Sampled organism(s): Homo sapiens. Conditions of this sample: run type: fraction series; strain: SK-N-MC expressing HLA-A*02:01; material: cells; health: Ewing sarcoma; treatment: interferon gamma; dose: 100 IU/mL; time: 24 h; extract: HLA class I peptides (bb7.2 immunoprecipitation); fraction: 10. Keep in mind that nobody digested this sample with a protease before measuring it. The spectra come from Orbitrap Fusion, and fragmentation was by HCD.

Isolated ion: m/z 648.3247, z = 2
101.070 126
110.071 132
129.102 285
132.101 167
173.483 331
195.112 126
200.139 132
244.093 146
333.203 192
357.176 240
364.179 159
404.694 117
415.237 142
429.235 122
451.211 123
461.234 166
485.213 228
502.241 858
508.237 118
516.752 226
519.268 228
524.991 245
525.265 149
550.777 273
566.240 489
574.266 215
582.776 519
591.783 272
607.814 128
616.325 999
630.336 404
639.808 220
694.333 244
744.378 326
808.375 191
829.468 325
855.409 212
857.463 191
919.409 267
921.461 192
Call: RM[Oxidation]FDKNLQDL (99%)
Modified residues: oxidation on M2
Elemental formula: C55H90N16O18S
Share of listed intensity explained: 60%
Cleavages seen: 7 of 9
Species: Homo sapiens
Residues whose order the peaks leave open: R1-F3
Marked peaks:
imm(Q)	101.070
y1	132.101
y3-H2O	357.176
b6 2+	404.694
b3	451.211
b7 2+	461.234
b4-CH4SO	502.241
b8-NH3 2+	516.752
b8 2+	525.265
b4	566.240
b9-NH3 2+	574.266
b9 2+	582.776
precursor-CH4SO 2+	616.325
b5-CH4SO	630.336
precursor-NH3 2+	639.808
b5	694.333
b6-CH4SO	744.378
b6	808.375
b7-CH4SO	857.463
b7	921.461